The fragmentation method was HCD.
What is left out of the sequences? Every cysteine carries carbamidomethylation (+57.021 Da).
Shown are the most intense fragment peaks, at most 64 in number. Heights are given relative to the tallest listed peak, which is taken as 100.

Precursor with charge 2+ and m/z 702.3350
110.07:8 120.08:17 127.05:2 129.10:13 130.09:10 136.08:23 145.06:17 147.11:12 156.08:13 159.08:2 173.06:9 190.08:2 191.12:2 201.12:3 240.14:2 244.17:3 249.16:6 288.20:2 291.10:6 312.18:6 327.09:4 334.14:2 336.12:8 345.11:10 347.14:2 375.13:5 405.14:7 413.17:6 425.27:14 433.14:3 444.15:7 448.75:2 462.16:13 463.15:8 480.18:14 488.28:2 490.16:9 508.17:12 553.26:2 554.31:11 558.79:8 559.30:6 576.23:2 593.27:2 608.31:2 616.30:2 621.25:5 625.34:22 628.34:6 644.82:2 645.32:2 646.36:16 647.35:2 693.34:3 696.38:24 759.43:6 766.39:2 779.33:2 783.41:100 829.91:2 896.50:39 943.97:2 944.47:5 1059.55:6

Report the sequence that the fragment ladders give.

The precursor ion at m/z 702.3350 carries charge 2+, so its neutral mass is 1402.655 Da.

y series (read from the C-terminus; start 19.018, water plus a proton):
y1 156.08: +137.06 = H
y2 312.18: +156.10 = R
y3 425.27: +113.09 = L/I
y4 554.31: +129.04 = E
y5 625.34: +71.03 = A
y6 696.38: +71.04 = A
y7 783.41: +87.03 = S
y8 896.50: +113.09 = L/I
y9 1059.55: +163.05 = Y
Gap between the last y ion and the whole peptide (MH+): 344.11 = a gap that this step does not resolve

b ladder from the N-terminus, baseline proton = 1.007:
b2 173.06: +172.05 = perhaps D + G (order unknown)
b4 345.11: +172.05 = perhaps D + G (order unknown)
b5 508.17: +163.06 = Y
b6 621.25: +113.08 = L/I
b8 779.33: +158.08 = perhaps A + S, or G + T (order unknown)

Combined: [172.05][172.05]YLSAAELRH. These steps give only the mass of each gap. Read L as L or I.

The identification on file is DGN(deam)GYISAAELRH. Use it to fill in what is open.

172.05 = DG (calculated 172.048)
172.05 = N(deam)G (calculated 172.048)
Total: 1402.648 Da calculated, 1402.655 Da from the precursor.

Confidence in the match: 0.99
Ion assignments:
- y7, 783.41
- y8, 896.50
- y6, 696.38
- imm Y, 136.08
- y5, 625.34
- a2, 145.06
- a5, 480.18
- y3, 425.27
- y1, 156.08
- b5, 508.17
- y4, 554.31
- b4, 345.11
- b5-H2O, 490.16
- b2, 173.06
- y10^2+, 558.79
- int N(deam)GY, 336.12
- imm H, 110.07
- y9, 1059.55
- y2, 312.18
- b6, 621.25
- b4-H2O, 327.09
- int IS, 201.12
- y8^2+, 448.75
- y7-NH3, 766.39
- y11^2+, 616.30
- b8, 779.33
- int SA, 159.08
- y12^2+, 644.82
- y5-NH3, 608.31